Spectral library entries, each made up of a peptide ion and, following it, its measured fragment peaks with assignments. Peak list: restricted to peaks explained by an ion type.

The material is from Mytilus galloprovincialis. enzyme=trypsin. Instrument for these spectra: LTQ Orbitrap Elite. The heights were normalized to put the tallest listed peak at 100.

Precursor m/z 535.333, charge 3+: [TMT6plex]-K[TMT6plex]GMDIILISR
175.117 62 y1+
230.168 100 whole tag
245.123 30 y2-NH3+
375.234 19 y3+
445.759 60 b4++
488.315 21 y4+
502.300 42 b5++
601.401 19 y5+
714.479 36 y6+
890.510 18 b4+
960.547 18 y8+
1017.561 18 y9+
1116.677 59 b6+
Est. probability: 99%

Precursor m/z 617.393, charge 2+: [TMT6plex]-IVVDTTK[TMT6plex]
230.170 100 whole tag
315.258 28 a1+
343.253 34 b1+
376.275 18 y1+
414.327 4 a2+
442.322 18 b2+
477.321 6 y2+
541.389 6 b3+
578.370 18 y3+
656.416 16 b4+
693.397 11 y4+
757.463 3 b5+
792.464 10 y5+
891.533 12 y6+
Est. probability: 99%

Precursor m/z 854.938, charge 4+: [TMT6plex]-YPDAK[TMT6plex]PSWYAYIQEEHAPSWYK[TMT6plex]
110.070 77 imm H
136.075 32 imm Y
159.091 16 imm W
181.107 7 internal-HA-CO
209.102 6 internal-HA
230.169 63 whole tag
365.236 17 a1+
376.273 26 y1+
393.231 25 b1+
539.335 28 y2+
605.309 24 b3+
641.378 10 internal-PDAK[TMT6plex]
725.414 22 y3+
812.445 25 y4+
909.496 100 y5+
980.533 19 y6+
1033.598 26 b5+
1086.054 5 b14++
1375.762 11 a8+
1403.758 17 b8+
1538.829 12 a9+
1566.823 39 b9+
1609.866 8 a10+
1637.859 84 b10+
1772.925 12 a11+
1800.923 59 b11+
1913.999 11 b12+
Est. probability: 99%

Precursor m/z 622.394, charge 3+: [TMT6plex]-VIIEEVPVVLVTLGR
102.055 21 imm E
169.133 54 internal-VP-CO
175.119 12 y1+
197.129 42 internal-VP
215.114 13 y2-NH3+
215.140 7 internal-TL
230.171 13 whole tag
232.142 7 y2+
296.197 34 internal-VPV
301.244 13 a1+
329.239 42 b1+
345.225 8 y3+
442.322 62 b2+
446.273 15 y4+
527.414 7 a3+
545.342 24 y5+
555.406 54 b3+
656.453 12 a4+
658.426 30 y6+
684.448 83 b4+
757.493 79 y7+
785.496 29 a5+
813.492 100 b5+
856.560 17 y8+
912.557 38 b6+
953.612 78 y9+
Est. probability: 99%

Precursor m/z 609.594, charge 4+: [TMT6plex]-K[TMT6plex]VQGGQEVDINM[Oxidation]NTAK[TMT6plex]
230.170 62 whole tag
376.275 40 y1+
447.312 40 y2+
548.359 16 y3+
587.428 11 b1+
811.401 9 y13++
814.554 15 b3+
928.590 22 b5+
1028.653 30 a6+
1056.649 54 b6+
1157.704 27 a7+
1185.697 73 b7+
1284.758 16 b8+
1382.769 10 b9-NH3+
1399.790 100 b9+
Est. probability: 99%